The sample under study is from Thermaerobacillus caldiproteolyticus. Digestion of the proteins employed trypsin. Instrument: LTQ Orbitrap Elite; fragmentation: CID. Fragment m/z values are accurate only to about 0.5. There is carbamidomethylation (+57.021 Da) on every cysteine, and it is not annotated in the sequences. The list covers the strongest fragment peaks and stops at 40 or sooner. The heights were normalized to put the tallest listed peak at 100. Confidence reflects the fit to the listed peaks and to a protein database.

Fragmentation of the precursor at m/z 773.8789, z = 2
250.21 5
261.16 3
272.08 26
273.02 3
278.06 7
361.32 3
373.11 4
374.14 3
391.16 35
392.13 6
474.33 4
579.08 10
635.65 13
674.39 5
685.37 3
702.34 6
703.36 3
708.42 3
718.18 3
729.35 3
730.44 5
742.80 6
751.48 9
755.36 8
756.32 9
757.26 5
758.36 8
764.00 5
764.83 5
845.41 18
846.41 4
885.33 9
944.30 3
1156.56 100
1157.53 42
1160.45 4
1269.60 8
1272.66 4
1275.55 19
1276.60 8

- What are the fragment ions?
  [(250.21, "a2"), (261.16, "b2-NH3"), (272.08, "y2"), (278.06, "b2"), (373.11, "b3-H2O"), (391.16, "b3"), (392.13, "b3 M+1"), (474.33, "y4"), (579.08, "y11++"), (635.65, "y12++"), (674.39, "a6"), (685.37, "b6-NH3"), (702.34, "b6"), (703.36, "b6 M+1"), (758.36, "y7"), (764.83, "p-H2O++"), (845.41, "y8"), (846.41, "b8"), (944.30, "y9"), (1156.56, "y11"), (1157.53, "y11 M+1"), (1160.45, "b11"), (1269.60, "y12"), (1275.55, "b12"), (1276.60, "b12 M+1")]

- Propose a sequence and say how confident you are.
  NYLPDVSGNLSDPR
How sure: near certain
Runners-up: nothing close

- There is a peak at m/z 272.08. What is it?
  Ion: y2. m/z: 272.08. Corresponds to the last 2 residues (PR), charge 1+.

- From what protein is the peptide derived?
  Polyamine aminopropyltransferase (speE, A0A7V9Z849), residues 133 to 146.

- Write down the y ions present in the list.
  y2, y4, y7, y8, y9, y11 and y12.

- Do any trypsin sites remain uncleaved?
  The peptide contains none.